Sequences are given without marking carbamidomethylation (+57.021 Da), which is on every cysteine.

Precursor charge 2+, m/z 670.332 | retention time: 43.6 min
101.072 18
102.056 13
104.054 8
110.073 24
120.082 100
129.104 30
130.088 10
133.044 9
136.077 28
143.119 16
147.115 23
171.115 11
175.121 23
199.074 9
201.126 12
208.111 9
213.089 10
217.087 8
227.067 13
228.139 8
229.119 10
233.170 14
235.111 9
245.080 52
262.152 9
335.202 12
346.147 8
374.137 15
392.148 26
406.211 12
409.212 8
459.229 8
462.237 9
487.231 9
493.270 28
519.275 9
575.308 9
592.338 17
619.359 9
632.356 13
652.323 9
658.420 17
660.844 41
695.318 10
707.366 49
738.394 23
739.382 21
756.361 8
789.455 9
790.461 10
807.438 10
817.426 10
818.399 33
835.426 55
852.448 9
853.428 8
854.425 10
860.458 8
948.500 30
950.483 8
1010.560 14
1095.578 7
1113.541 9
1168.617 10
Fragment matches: 147.12 (y1), 493.27 (y5), 592.34 (y6), 707.37 (y7), 835.43 (y8), 1095.58 (y10), 245.08 (b2), 392.15 (b3), 129.10 (y1-H2O), 130.09 (y1-NH3), 575.31 (y6-NH3), 818.40 (y8-NH3), 409.21 (y8-H2O^2), 227.07 (b2-H2O), 374.14 (b3-H2O), 102.06 (a1), 217.09 (a2), 101.07 (Q immonium), 120.08 (F immonium)
Best match: EDFLQDVSASTK
Conf.: 99%
Runners-up: -
Elemental formula: C57H90N14O23
Intensity explained: 47%
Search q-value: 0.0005
Organism: Homo sapiens
Measured neutral mass: 1338.649 Da
Termini: one end was not made by the enzyme
Order not shown by the fragments: E1-D2, S8-T11

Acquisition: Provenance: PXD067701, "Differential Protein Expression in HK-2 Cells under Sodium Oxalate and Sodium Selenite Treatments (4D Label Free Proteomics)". This sample is of Homo sapiens origin. Conditions of this sample: strain: HK-2; material: cells. Digestion was done with trypsin. Mass spectrometer: Q Exactive. Fragmentation method: HCD.